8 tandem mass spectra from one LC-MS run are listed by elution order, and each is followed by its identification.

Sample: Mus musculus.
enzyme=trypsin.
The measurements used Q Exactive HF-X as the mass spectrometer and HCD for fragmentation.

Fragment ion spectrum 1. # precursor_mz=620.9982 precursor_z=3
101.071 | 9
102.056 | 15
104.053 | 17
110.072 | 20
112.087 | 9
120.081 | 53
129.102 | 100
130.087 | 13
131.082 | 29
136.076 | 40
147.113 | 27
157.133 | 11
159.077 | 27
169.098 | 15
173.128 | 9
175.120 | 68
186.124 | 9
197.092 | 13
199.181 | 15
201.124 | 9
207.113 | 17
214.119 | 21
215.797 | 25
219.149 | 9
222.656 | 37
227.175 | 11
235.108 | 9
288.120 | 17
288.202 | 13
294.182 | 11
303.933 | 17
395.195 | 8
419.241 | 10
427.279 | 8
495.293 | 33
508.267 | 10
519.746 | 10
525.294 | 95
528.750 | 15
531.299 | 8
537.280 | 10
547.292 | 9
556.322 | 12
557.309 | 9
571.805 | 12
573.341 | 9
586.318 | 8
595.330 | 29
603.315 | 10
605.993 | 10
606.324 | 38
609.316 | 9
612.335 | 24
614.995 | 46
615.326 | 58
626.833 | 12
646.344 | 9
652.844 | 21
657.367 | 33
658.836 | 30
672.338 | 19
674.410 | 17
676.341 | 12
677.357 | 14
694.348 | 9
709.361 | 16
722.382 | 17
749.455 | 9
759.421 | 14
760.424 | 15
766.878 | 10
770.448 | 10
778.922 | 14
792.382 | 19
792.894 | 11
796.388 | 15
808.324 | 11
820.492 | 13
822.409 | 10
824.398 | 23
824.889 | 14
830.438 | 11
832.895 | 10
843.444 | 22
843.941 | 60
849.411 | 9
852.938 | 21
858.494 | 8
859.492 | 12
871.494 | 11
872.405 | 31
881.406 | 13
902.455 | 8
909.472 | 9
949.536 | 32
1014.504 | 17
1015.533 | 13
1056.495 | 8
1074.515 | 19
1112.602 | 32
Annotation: y1 (175.120), y3(2+) (222.656), y4 (573.341), y8(2+) (495.293), y10(2+) (595.330), y11(2+) (652.844), y13(3+) (525.294), b2 (159.077), b3 (288.120), b5 (557.309), b6 (672.338), b8 (872.405), b10 (1074.515), b15(2+) (843.941), y3-NH3 (427.279), y4-NH3 (556.322), y5-NH3 (657.367), y6-NH3 (770.448), y7-NH3 (871.494), y10-H2O(2+) (586.318), y12-NH3(2+) (722.382), y13-NH3(2+) (778.922), y14-NH3(2+) (843.444), b10-H2O (1056.495), b10-H2O(2+) (528.750), a2 (131.082), precursor-H2O(3+) (614.995), precursor-NH3(3+) (615.326), imm E (102.056), imm R-NH3 (112.087)
Hits: {"SAEIRDAETTLTELRR": "99%"}
Protein's organism: Mus musculus
Precursor neutral mass: 1859.973 Da
Looks chimeric with: KYEAIQLTFK, charge 2, m/z 620.85; its peaks: y1 (147.113), y2 (294.182), y6 (749.455), y7 (820.492), y8 (949.536), y9 (1112.602)

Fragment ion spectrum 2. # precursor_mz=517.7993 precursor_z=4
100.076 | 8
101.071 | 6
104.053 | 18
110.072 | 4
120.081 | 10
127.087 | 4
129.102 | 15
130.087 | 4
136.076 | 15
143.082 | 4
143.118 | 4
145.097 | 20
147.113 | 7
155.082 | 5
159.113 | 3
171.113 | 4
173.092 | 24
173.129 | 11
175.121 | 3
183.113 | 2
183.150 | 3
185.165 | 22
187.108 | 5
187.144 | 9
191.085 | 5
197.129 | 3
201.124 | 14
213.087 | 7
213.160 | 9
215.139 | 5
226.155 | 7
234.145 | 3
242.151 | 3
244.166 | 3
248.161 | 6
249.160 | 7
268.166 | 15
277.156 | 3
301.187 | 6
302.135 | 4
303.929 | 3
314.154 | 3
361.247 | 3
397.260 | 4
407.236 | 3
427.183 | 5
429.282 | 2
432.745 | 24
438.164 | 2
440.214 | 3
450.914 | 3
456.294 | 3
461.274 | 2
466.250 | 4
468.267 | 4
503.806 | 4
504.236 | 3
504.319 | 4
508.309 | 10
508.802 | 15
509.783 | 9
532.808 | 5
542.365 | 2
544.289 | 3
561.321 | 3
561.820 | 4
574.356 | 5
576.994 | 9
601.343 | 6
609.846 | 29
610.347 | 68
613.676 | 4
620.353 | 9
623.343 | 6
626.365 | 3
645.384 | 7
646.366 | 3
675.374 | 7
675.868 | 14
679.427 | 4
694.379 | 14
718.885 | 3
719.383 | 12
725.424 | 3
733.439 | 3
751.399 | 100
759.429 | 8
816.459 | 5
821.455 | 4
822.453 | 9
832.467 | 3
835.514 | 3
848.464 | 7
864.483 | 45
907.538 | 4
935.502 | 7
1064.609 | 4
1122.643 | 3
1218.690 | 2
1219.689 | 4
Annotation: y1 (147.113), y3 (397.260), y5 (626.365), y6 (725.424), y9 (1064.609), y9(2+) (532.808), y11(2+) (645.384), y16(2+) (864.483), b2 (213.160), y1-H2O (129.102), y1-NH3 (130.087), a2 (185.165), imm Q (101.071), imm H (110.072)
Hits: {"VIQPNGGIPKPLEVTQHLK": "90%"}
Precursor neutral mass: 2067.168 Da

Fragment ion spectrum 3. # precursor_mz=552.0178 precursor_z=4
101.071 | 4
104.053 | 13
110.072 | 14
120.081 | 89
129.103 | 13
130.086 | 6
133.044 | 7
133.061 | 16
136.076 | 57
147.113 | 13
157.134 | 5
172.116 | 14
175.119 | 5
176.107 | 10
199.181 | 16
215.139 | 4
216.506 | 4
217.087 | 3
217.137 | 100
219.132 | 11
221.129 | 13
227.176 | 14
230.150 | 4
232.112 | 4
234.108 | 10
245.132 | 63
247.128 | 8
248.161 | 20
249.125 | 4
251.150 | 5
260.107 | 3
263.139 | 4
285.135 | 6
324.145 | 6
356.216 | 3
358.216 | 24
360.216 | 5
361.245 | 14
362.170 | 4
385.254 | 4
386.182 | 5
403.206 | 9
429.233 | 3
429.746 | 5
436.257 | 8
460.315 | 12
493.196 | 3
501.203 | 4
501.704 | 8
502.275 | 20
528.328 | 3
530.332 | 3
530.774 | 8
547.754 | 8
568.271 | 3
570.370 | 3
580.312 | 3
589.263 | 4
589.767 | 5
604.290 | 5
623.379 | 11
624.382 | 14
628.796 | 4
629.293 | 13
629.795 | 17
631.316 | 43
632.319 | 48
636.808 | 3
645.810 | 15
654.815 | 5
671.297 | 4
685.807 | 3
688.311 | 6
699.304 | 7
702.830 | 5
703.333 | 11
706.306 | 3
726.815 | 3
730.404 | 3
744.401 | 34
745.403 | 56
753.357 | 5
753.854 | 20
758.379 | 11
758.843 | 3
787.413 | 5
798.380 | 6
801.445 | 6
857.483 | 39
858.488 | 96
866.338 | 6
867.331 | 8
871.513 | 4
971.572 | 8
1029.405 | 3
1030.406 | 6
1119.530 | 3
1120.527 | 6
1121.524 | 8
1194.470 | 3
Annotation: y1 (175.119), y3 (385.254), y5 (570.370), y6 (730.404), y7 (801.445), y9(2+) (530.774), y10(2+) (580.312), b8-NH3 (1029.405), a1 (101.071), precursor-NH3(4+) (547.754), imm H (110.072), imm F (120.081), imm C(cam) (133.044)
Hits: {"QTWHVSC[Carbamidomethyl]FVC[Carbamidomethyl]VAC[Carbamidomethyl]GKPIR": "90%"}
Protein's organism: Mus musculus
Precursor neutral mass: 2204.042 Da
Looks chimeric with: MILLEVNNR, charge 2, m/z 551.31; its peaks: b2 (245.132), b3 (358.216), y3 (403.206), y4 (502.275), y5 (631.316), y6 (744.401), y7 (857.483)

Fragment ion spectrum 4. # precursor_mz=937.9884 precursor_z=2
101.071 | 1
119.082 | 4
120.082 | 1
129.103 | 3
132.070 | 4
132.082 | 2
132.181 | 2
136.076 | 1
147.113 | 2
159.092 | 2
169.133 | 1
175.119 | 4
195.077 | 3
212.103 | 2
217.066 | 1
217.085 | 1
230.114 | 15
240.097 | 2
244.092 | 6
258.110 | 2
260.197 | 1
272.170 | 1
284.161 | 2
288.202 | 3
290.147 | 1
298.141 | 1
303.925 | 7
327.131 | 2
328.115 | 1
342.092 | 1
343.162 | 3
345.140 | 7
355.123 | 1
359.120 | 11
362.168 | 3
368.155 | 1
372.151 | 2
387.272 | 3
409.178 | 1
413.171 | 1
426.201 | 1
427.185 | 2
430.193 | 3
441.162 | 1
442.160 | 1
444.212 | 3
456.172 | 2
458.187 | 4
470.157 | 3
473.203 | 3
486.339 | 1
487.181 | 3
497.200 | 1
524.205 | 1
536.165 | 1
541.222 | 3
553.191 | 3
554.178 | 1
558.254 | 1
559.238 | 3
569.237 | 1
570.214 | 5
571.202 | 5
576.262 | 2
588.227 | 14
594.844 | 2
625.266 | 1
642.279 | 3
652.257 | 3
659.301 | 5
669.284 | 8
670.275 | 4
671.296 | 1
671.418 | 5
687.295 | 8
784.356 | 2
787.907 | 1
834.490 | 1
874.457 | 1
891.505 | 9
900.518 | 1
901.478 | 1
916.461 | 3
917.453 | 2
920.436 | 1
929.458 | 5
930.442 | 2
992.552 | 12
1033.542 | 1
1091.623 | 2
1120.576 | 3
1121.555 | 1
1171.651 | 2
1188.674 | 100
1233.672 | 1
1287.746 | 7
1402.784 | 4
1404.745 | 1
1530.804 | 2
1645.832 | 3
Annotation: y1 (175.119), y2 (288.202), y3 (387.272), y4 (486.339), y6 (671.418), y7 (834.490), y8 (891.505), y9 (992.552), y10 (1091.623), y11 (1188.674), y11(2+) (594.844), y12 (1287.746), y13 (1402.784), b2 (230.114), b3 (345.140), b4 (473.203), b5 (588.227), b6 (687.295), b7 (784.356), y11-NH3 (1171.651), b2-H2O (212.103), b3-H2O (327.131), b3-NH3 (328.115), b4-NH3 (456.172), b5-H2O (570.214), b5-NH3 (571.202), b6-H2O (669.284), b6-NH3 (670.275), a6 (659.301), int(QD) (244.092), int(QDV) (343.162), int(DQD) (359.120), int(QDQ) (372.151), int(DQDV) (458.187), int(QDQD) (487.181), imm Q (101.071), imm Y (136.076)
Hits: {"TQDQDVPVTGYGQVVLR": "99%"}
Precursor neutral mass: 1873.962 Da

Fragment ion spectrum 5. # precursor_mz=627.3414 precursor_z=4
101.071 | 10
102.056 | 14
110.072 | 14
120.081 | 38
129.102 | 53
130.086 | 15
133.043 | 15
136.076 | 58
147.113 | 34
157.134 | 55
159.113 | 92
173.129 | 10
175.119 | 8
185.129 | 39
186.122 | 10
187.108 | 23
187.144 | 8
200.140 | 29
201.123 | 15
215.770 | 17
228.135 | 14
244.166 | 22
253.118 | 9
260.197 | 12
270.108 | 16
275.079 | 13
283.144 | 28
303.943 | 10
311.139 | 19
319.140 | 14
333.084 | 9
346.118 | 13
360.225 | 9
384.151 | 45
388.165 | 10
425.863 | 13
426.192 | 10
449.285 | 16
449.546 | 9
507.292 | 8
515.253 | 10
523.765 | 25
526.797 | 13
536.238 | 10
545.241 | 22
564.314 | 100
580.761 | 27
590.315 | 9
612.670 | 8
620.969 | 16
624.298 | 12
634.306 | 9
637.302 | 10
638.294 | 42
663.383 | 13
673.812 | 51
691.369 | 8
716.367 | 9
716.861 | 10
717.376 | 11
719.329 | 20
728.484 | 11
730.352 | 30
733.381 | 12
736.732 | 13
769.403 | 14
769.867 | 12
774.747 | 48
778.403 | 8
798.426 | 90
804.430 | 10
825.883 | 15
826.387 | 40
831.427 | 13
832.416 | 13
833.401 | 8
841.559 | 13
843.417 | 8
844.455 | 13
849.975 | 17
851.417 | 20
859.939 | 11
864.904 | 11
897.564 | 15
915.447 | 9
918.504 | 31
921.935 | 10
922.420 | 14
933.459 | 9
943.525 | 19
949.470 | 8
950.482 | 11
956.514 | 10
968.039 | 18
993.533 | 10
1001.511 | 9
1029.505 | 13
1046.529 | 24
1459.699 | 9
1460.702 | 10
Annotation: y1 (147.113), y2 (260.197), y3(2+) (187.144), y7 (841.559), y16(2+) (849.975), y17(2+) (918.504), y17(3+) (612.670), y18(2+) (968.039), y20(3+) (736.732), y21(3+) (774.747), y22(3+) (798.426), b2 (185.129), b16(2+) (833.401), y1-H2O (129.102), y1-NH3 (130.086), a2 (157.134), int(ANC[Carbamidomethyl]) (346.118), int(NC[Carbamidomethyl]I) (388.165), imm Q (101.071), imm H (110.072), imm C(cam) (133.043)
Hits: {"IANC[Carbamidomethyl]IVHSTDKGPNSALVQQLIK": "90%"}
Protein's organism: Mus musculus
Precursor neutral mass: 2505.336 Da

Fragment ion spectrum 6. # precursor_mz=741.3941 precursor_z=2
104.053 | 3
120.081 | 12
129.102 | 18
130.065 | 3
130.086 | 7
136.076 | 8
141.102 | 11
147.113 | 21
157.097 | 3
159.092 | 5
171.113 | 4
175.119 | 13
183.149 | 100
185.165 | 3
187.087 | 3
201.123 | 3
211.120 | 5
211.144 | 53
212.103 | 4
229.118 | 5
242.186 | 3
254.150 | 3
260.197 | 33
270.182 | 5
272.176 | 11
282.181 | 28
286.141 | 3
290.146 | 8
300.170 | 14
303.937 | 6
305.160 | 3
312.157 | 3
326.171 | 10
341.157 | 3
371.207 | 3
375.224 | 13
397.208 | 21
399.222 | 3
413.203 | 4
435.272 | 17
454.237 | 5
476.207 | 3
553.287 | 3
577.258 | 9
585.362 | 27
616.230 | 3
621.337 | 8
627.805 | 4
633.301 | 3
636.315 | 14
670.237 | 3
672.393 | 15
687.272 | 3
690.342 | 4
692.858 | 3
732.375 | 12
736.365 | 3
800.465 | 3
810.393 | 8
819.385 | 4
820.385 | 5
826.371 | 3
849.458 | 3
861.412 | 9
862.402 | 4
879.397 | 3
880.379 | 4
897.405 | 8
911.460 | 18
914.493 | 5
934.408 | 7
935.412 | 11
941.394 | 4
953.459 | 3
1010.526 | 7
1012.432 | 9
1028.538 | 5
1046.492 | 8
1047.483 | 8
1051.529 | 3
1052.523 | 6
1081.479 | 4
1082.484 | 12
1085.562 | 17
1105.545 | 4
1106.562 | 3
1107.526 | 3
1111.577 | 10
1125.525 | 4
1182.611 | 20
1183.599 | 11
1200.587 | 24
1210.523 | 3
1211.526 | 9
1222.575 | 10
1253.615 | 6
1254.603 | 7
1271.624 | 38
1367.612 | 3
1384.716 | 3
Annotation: y1 (175.119), y8 (911.460), y9 (1010.526), y10 (1111.577), y11 (1182.611), b2 (300.170), b3 (371.207), a2 (272.176), imm Y (136.076), imm W (159.092)
Hits: {"LWATVTNSYLGTR": "90%"}
Protein's organism: Mus musculus
Precursor neutral mass: 1480.774 Da
Looks chimeric with: LGVEFDEITADDR, charge 2, m/z 740.35; its peaks: b2 (171.113), b3 (270.182), y2 (290.146), b4 (399.222), y4 (476.207), y5 (577.258), y6 (690.342), y7 (819.385), y8 (934.408), y9 (1081.479), y10 (1210.523)

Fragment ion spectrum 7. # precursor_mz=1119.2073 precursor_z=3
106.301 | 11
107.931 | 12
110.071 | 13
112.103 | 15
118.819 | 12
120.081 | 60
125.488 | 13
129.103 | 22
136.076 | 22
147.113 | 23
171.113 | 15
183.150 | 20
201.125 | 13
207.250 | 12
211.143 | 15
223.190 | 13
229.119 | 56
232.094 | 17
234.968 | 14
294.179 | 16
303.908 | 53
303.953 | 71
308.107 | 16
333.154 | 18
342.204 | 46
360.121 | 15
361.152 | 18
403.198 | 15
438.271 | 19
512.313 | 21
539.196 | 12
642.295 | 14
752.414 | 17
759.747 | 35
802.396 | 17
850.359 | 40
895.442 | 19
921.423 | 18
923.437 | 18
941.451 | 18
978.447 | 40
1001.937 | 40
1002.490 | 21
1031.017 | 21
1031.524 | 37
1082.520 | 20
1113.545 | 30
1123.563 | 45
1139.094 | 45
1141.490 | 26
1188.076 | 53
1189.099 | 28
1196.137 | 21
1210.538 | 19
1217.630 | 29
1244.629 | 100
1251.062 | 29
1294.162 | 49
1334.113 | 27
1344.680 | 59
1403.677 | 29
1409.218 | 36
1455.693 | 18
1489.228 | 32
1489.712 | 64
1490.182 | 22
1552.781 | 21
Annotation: y1 (147.113), y6 (752.414), y10 (1217.630), y12 (1403.677), y18(2+) (1031.017), y20(2+) (1123.563), y21(2+) (1188.076), y22(2+) (1244.629), y23(2+) (1294.162), y24(2+) (1344.680), y25(2+) (1409.218), y26(2+) (1489.228), b3 (232.094), b5 (539.196), y1-H2O (129.103), b4-H2O (361.152), precursor-NH3(3+) (1113.545), int(VLE) (342.204), imm F (120.081), imm Y (136.076), y18(2+) 13C (1031.524)
Hits: {"SGSFC[Carbamidomethyl]ETVLENAGSRPFLADFNGFSYLELK": "90%"}
Protein's organism: Mus musculus
Precursor neutral mass: 3354.600 Da

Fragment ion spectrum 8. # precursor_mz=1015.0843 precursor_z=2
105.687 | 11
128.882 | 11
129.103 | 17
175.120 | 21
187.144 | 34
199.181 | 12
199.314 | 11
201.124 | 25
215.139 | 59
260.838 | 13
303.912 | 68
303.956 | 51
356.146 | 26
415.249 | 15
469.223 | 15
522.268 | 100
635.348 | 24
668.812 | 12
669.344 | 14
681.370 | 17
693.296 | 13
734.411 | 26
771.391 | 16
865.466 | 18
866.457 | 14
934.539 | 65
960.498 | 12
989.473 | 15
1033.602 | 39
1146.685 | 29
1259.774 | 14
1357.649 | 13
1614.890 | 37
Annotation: y1 (175.120), y4 (522.268), y5 (635.348), y6 (734.411), y8 (934.539), y9 (1033.602), y10 (1146.685), y11 (1259.774), y14 (1614.890), b2 (215.139), b4 (415.249), b8-H2O (865.466), a2 (187.144), int(LS) (201.124), int(PEE) (356.146)
Hits: {"TLLSPEEILVSIVIPYSR": "99%"}
Protein's organism: Mus musculus
Precursor neutral mass: 2028.154 Da